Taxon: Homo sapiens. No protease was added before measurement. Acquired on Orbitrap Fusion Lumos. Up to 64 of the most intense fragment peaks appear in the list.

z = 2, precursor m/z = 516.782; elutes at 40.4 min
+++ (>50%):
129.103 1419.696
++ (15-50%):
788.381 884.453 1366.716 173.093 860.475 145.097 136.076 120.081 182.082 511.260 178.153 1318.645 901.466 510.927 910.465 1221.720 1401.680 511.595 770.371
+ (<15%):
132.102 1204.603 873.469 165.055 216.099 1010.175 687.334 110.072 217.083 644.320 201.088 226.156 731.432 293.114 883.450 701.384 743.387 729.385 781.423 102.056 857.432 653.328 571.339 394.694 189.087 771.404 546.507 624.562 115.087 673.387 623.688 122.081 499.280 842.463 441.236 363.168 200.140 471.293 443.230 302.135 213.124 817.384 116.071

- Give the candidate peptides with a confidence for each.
  TAEEKQTLL (prob. 0.99)

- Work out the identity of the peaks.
  102.056  imm(E)
132.102  y1
145.097  a2
173.093  b2
302.135  b3
394.694  b7²⁺
471.293  internal KQTL
687.334  b6
731.432  y6
770.371  b7-H2O
788.381  b7
842.463  y7-H2O
860.475  y7
873.469  a8
883.450  b8-H2O
901.466  b8
Likely also present: KTNFFEKRVSEY, charge 3, m/z 516.60; its peaks: y1 182.082, y5 653.328, y6 781.423, y7 910.465, y9 1204.603, y10 1318.645, b11 1366.716, y11 1419.696